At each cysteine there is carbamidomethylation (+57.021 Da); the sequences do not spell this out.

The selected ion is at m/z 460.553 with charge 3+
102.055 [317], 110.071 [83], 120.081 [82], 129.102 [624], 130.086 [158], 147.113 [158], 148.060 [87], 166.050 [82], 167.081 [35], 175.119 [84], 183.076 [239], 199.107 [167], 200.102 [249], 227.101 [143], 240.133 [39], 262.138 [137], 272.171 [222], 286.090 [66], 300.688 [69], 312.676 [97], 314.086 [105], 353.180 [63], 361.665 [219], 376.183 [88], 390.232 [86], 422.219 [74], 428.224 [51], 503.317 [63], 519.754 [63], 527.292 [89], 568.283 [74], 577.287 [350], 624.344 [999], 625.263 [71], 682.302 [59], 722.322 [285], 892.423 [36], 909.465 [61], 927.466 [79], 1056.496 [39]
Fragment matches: -
Ranked matches: no peptide assigned
Observed mass: 1378.637 Da

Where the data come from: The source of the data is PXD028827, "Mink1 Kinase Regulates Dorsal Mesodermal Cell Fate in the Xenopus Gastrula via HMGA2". Organism of origin: Xenopus tropicalis. Recorded for this sample: material: whole embryo lysate, soluble fraction; genotype: wild type; treatment: uninjected control; time: stage 12. Instrument used: LTQ Orbitrap Elite.